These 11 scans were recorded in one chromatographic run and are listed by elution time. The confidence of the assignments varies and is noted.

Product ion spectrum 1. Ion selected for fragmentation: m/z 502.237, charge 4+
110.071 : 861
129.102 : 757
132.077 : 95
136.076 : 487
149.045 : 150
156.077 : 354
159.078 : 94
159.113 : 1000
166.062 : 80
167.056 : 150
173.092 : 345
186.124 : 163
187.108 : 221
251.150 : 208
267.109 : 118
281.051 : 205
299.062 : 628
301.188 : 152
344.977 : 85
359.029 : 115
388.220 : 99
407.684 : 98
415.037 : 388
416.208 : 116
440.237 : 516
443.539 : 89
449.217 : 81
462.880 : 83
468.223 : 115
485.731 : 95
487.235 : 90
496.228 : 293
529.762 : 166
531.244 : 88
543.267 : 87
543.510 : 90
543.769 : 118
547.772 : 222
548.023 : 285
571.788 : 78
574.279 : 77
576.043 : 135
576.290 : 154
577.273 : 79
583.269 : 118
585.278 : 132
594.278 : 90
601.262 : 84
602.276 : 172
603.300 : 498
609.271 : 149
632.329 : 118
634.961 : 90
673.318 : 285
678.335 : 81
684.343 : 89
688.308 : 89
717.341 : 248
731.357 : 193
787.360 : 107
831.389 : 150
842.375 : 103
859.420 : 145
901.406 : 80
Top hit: NQQREYEAQQQYRQH 98%
Identified fragments:
156.077,y1
440.237,y3
603.300,y4
731.357,y5
859.420,y6
529.762,y8++
594.278,y9++
267.109,y2-NH3
485.731,y7-NH3++
585.278,y9-H2O++
449.217,internal REY
576.290,internal QQYR
577.273,internal QREY
110.071,immonium H
136.076,immonium Y

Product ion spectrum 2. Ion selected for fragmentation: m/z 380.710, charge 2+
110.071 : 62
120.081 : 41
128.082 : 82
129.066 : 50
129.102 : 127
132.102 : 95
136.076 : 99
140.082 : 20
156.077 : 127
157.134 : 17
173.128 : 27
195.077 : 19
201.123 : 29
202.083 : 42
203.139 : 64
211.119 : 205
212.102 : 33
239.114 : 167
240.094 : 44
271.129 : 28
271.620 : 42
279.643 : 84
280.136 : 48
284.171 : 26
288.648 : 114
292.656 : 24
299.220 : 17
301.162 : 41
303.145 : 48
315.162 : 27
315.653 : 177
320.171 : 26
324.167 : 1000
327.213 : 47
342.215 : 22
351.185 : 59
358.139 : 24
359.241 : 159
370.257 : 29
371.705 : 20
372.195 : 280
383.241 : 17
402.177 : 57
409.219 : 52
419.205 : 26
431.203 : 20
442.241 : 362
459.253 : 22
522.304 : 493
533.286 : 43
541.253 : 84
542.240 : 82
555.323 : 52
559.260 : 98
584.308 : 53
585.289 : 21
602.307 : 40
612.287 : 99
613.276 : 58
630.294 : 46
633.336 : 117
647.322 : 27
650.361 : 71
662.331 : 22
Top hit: GAVACRAL 45%
Identified fragments:
132.102,y1
203.139,y2
359.241,y3
533.286,y5
129.066,b2
402.177,b5
279.643,b6++
315.162,b7++
342.215,y3-NH3
541.253,b6-NH3
271.129,b6-NH3++
612.287,b7-NH3
371.705,parent-H2O++
372.195,parent-NH3++

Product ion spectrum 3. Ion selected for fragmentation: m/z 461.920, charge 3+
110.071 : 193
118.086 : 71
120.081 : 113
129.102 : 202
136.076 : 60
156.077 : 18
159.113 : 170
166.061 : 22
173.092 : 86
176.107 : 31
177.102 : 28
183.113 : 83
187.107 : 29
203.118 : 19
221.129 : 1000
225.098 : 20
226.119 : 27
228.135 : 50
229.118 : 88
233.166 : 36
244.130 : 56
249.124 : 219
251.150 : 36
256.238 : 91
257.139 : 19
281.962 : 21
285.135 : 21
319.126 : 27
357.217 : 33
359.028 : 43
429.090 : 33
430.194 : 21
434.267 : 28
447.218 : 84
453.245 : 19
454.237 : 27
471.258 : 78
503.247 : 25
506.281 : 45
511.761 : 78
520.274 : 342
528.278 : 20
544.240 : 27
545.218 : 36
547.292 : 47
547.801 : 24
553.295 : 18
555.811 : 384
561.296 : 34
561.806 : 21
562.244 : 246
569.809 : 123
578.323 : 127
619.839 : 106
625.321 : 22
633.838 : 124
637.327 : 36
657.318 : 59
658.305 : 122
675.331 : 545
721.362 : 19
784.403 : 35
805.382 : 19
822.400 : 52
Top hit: unknown

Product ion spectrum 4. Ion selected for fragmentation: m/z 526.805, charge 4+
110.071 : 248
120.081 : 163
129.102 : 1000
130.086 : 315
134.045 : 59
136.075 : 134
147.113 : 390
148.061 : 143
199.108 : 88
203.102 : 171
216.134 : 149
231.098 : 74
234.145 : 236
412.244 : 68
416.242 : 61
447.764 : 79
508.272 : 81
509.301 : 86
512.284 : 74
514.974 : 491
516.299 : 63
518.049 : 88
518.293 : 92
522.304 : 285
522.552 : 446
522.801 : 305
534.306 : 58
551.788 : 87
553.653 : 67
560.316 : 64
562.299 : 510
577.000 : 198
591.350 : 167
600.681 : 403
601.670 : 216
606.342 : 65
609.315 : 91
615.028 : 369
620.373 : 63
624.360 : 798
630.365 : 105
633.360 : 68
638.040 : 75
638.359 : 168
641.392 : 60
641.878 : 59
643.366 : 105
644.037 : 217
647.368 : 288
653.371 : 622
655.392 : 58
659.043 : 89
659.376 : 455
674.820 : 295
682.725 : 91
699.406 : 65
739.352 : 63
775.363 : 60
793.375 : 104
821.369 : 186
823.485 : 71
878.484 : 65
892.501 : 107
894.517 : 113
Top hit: RIYELRNKERISVAAASK 90%
Identified fragments:
147.113,y1
234.145,y2
633.360,y7
516.299,y10++
514.974,y14+++
562.299,b4
416.242,b6++
577.000,b14+++
600.681,b15+++
624.360,b16+++
653.371,b17+++
129.102,y1-H2O
130.086,y1-NH3
216.134,y2-H2O
534.306,a4
522.304,parent-H2O++++
522.552,parent-NH3++++
136.075,immonium Y
522.801,parent-NH3++++ 13C

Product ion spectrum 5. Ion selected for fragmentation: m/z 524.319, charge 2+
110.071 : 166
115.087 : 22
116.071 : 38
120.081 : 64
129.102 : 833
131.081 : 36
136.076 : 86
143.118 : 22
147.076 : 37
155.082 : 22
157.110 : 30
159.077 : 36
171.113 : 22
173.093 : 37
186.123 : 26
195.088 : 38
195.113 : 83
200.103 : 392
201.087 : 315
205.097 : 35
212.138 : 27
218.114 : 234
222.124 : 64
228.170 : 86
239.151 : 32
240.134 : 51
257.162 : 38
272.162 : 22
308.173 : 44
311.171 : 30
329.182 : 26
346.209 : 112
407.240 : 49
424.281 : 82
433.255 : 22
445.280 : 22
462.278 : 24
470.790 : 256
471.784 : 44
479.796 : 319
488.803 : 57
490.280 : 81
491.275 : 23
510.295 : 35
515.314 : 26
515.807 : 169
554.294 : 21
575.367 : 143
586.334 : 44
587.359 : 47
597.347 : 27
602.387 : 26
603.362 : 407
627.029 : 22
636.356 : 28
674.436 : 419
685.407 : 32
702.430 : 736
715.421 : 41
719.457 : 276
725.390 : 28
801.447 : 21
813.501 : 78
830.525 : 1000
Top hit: RYIGIVKQA 90%
Identified fragments:
218.114,y2
346.209,y3
445.280,y4
433.255,b3
490.280,b4
603.362,b5
702.430,b6
830.525,b7
479.796,b8++
200.103,y2-H2O
201.087,y2-NH3
329.182,y3-NH3
586.334,b5-NH3
685.407,b6-NH3
813.501,b7-NH3
470.790,b8-H2O++
575.367,a5
674.436,a6
515.314,parent-H2O++
515.807,parent-NH3++
143.118,internal IG-CO
171.113,internal IG
228.170,internal VK
257.162,internal KQ
136.076,immonium Y

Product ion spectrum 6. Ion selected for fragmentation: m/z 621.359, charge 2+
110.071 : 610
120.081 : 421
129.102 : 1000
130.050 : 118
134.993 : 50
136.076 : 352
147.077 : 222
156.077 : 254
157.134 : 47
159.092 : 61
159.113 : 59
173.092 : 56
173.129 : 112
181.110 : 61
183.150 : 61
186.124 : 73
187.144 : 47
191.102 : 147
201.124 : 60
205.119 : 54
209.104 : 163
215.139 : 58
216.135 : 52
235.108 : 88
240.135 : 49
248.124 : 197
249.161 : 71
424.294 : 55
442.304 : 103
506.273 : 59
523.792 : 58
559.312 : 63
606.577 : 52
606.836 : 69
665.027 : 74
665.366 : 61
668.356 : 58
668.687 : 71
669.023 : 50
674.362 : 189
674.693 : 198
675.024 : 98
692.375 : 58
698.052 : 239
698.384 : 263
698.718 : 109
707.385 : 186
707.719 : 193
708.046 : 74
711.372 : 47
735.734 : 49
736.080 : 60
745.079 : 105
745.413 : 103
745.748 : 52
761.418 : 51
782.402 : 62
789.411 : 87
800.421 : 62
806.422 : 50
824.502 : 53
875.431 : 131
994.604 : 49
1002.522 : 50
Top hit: LSKLPIGDVATQ 85%
Identified fragments:
147.077,y1
248.124,y2
800.421,y8
201.124,b2
442.304,b4
824.502,b8
994.604,b10
130.050,y1-NH3
782.402,y8-H2O
424.294,b4-H2O
173.129,a2

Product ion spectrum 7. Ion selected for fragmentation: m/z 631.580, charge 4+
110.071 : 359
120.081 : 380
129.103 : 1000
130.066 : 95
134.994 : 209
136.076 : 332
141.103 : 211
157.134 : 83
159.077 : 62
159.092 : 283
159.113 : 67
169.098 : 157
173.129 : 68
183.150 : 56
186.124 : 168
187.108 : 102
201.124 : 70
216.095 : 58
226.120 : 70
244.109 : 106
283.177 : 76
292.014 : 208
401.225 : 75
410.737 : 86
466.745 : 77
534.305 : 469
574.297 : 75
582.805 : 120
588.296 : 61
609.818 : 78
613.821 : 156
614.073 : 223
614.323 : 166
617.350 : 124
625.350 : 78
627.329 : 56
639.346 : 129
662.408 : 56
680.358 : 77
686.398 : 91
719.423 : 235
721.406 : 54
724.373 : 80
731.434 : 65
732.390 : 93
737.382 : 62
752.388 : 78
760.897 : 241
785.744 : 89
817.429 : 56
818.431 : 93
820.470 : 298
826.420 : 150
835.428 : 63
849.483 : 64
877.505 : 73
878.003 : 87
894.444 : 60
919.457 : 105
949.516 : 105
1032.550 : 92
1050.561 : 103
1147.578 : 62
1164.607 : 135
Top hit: no peptide assigned

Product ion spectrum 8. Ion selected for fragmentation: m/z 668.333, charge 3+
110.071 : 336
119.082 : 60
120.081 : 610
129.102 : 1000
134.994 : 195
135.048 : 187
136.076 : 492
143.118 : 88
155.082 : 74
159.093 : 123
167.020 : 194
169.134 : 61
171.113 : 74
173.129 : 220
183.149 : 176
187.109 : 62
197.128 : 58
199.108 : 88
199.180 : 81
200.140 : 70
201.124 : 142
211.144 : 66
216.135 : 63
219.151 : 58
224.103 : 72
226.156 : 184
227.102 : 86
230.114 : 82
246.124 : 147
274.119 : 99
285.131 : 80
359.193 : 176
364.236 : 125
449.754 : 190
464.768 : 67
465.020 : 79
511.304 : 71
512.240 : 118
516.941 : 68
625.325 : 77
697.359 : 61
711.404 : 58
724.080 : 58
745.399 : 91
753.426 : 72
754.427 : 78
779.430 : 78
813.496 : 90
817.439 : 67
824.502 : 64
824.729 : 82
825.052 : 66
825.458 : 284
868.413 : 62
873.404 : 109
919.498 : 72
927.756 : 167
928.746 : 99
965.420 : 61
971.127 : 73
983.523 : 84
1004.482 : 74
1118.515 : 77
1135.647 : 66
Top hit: none found

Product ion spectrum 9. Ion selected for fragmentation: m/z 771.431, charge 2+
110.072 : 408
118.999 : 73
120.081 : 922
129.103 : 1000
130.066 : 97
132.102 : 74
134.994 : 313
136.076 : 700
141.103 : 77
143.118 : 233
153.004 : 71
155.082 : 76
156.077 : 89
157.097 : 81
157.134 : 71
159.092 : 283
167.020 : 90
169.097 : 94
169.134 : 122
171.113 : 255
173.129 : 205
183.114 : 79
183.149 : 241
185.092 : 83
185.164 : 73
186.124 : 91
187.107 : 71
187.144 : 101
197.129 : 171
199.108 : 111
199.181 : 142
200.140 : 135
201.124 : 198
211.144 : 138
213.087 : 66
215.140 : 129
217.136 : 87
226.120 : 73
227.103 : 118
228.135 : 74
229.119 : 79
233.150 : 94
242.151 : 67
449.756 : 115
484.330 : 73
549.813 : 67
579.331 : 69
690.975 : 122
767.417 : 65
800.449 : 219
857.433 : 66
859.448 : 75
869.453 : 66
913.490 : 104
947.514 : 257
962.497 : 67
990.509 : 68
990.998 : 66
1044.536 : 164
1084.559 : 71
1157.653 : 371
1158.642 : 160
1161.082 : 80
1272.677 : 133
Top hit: AVVDPLFGMQPIRV 90%
Identified fragments:
484.330,y4
800.449,y7
947.514,y8
1157.653,y10
579.331,y10++
1272.677,y11
171.113,b2
143.118,a2
120.081,immonium F

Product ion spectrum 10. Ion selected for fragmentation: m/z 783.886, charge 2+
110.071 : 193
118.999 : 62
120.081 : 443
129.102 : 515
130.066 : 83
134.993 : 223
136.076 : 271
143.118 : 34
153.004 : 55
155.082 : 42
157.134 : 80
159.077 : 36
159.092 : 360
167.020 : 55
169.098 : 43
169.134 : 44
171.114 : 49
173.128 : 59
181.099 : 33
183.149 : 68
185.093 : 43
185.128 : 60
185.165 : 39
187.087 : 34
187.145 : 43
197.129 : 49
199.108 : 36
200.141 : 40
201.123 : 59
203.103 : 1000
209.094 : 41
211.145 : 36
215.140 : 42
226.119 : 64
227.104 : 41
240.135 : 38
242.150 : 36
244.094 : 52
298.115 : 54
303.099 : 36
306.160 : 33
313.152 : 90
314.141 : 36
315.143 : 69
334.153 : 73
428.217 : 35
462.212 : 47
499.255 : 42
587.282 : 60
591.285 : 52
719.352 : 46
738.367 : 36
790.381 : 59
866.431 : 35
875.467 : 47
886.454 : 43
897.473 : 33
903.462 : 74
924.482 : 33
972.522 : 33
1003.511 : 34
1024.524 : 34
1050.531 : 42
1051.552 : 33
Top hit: ALQDAFSGLFWQPS 85%
Identified fragments:
203.103,y2
185.128,b2
428.217,b4
499.255,b5
790.381,b8
903.462,b9
1050.531,b10
185.093,y2-H2O
313.152,y3-H2O
314.141,y3-NH3
157.134,a2
875.467,a9
143.118,internal GL-CO
171.114,internal GL
226.119,internal QP
242.150,internal LQ
244.094,internal QD
120.081,immonium F
159.092,immonium W

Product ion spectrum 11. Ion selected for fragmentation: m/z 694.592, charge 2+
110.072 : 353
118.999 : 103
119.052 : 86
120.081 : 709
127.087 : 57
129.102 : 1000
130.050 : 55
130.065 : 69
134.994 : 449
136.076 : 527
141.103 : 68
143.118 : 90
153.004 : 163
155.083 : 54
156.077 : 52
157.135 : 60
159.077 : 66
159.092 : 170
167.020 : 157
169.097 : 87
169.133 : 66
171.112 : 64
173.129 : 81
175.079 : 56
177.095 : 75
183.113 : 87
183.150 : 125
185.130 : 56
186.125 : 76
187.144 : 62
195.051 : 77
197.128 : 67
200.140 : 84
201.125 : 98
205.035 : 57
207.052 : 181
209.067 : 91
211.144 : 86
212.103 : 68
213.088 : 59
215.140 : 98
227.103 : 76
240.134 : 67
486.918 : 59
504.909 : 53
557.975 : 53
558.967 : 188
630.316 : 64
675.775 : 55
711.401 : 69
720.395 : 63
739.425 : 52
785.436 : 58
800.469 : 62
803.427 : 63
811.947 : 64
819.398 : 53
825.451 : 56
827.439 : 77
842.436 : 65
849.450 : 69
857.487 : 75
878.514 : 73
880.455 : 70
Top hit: unidentified

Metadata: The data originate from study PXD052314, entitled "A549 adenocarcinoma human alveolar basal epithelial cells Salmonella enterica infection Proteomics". The study covers Escherichia coli and Homo sapiens. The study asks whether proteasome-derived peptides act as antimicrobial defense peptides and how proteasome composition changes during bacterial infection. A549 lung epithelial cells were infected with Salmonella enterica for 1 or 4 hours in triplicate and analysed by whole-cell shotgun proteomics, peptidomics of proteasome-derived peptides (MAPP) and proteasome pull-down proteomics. Conditions of this sample: strain: A549; material: cells. The peptides were not produced by a protease digestion step. Instrument used: Orbitrap Exploris 480. Fragmentation used: HCD.